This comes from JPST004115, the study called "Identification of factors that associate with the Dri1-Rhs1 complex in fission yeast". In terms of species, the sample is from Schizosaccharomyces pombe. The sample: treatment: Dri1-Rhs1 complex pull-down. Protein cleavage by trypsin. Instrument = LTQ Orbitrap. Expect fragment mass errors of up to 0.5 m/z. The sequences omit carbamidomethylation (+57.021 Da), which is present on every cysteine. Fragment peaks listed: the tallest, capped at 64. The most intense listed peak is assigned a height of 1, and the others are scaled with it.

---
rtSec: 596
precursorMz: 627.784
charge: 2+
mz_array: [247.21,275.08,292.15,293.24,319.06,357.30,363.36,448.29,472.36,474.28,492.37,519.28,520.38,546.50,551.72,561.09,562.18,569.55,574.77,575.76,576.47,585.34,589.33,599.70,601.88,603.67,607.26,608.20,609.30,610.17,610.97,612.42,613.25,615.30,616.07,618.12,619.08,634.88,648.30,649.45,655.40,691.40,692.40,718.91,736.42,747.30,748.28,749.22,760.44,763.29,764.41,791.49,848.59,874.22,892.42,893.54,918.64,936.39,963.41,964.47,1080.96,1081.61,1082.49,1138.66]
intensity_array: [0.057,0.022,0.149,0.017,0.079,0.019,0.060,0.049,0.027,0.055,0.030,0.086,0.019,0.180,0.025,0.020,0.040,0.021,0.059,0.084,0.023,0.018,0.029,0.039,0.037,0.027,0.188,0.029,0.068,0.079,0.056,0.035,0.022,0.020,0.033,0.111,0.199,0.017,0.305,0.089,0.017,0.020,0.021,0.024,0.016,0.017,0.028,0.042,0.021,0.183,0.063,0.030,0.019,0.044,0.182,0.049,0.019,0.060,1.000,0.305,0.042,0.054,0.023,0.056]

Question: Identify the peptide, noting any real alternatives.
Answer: YKAEDEAESGR
Est. probability: 99%
Not ruled out: -

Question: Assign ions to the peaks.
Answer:
319.06,y3+
448.29,y4+
519.28,y5+
648.30,y6+
763.29,y7+
892.42,y8+
963.41,y9+
546.50,y10++
292.15,b2+
492.37,b4+
607.26,b5+
936.39,b8+
275.08,b2-NH3+
474.28,b4-H2O+
589.33,b5-H2O+
619.08,precursor-H2O++
520.38,y5+ isotope
608.20,b5+ isotope
649.45,y6+ isotope
764.41,y7+ isotope
893.54,y8+ isotope
964.47,y9+ isotope